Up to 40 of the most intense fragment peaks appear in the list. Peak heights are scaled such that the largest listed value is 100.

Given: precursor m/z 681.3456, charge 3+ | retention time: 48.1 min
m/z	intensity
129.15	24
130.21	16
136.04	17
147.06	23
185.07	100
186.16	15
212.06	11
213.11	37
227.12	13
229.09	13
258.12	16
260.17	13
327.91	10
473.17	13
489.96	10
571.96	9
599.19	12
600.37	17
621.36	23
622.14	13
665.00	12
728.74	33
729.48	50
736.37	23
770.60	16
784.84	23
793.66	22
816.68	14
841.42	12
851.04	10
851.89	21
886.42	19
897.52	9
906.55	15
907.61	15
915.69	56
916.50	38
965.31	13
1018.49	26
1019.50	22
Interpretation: IVEDEPNNICEADRIAIK
Confidence: 99%
PTMs: none; Chemical formula: C86H144N24O31S; Calculated monoisotopic mass: 2041.0150 Da; Mass error: -0.0 ppm; Intensity explained: 46%; Cleavages seen: 9 of 17; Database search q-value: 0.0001; Observed mass: 2041.015 Da
Peak assignments: 185.07 a2, 915.69 y16(2+), 213.11 b2, 728.74 y13(2+), 1018.49 y9, 129.15 y1-H2O, 147.06 y1, 793.66 y14(2+), 600.37 y5, 906.55 y16-H2O(2+), 260.17 y2, 965.31 y17(2+), 851.04 y15(2+), 897.52 y8-H2O

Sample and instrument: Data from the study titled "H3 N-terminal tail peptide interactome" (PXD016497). The biological material was derived from Xenopus laevis. Experimental condition: material: egg extract; extract: biotinylated H3.3 N-terminal tail peptide pull-down, streptavidin beads. The peptides result from digestion with trypsin. Spectra from Orbitrap Fusion, fragmentation method HCD. Fragment m/z values are accurate only to about 0.5.